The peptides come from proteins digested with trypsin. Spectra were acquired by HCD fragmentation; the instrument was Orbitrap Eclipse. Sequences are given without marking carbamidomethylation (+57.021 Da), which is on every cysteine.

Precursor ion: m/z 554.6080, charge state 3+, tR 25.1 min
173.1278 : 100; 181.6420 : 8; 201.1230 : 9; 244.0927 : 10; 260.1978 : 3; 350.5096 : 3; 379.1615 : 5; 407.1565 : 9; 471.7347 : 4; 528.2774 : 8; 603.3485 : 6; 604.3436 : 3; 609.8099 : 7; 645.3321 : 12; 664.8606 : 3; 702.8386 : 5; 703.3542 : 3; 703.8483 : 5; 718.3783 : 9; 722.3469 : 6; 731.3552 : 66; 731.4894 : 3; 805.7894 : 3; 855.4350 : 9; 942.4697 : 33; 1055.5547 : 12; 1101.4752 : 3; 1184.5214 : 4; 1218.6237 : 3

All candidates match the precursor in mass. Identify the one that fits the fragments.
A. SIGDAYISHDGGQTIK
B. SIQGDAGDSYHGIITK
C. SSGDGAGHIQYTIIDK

SIGDAYISHDGGQTIK, choice A.

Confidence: 0.99
Ions assigned: 173.1278 -> a(2), 201.1230 -> b(2), 244.0927 -> int. GDA, 260.1978 -> y(2), 407.1565 -> int. GDAY, 471.7347 -> y(9)^2, 528.2774 -> y(10)^2, 603.3485 -> y(6), 609.8099 -> y(11)^2, 645.3321 -> y(12)^2, 702.8386 -> y(13)^2, 718.3783 -> y(7), 722.3469 -> y(14)-18^2, 731.3552 -> y(14)^2, 855.4350 -> y(8), 942.4697 -> y(9), 1055.5547 -> y(10), 1218.6237 -> y(11)